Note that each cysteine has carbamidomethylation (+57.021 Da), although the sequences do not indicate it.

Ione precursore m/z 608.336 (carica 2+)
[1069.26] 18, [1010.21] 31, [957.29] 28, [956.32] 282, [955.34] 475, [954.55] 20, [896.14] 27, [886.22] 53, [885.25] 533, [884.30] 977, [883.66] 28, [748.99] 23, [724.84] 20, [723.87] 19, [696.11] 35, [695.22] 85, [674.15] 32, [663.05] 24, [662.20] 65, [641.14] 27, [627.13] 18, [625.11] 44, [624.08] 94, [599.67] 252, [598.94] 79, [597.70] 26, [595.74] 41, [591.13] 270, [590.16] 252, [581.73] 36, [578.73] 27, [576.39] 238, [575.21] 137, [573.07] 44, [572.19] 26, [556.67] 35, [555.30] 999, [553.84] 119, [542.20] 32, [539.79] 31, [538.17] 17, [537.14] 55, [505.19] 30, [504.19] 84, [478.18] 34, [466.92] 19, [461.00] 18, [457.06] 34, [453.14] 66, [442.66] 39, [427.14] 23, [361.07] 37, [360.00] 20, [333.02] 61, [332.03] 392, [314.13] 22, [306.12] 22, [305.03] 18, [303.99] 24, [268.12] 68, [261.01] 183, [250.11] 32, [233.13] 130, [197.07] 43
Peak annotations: 575.21 y5 | 674.15 y6 +V | 884.30 y8 +PL | 442.66 y8^2 | 955.34 y9 +A | 478.18 y9^2 | 261.01 b2 +M(+15.99)I | 332.03 b3 +A | 542.20 b5 +PL | 641.14 b6 +V | 233.13 a2 | 303.99 a3 | 956.32 y9 M+1
Suggested sequence: M(+15.99)IAPLVDELAK (confidence 98%)
Modified residues: oxidation on M1; Intensity explained: 39%; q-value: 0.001; Precursor neutral mass: 1214.657 Da

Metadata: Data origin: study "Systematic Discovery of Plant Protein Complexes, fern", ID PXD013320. Species: Ceratopteris richardii. Experimental condition: run type: fraction series; material: frond extract; extract: native extract, size exclusion chromatography. Proteins were cut into peptides with trypsin. The experiment used Orbitrap Fusion as its mass spectrometer. Fragment masses are of low resolution, good to about 0.5 m/z.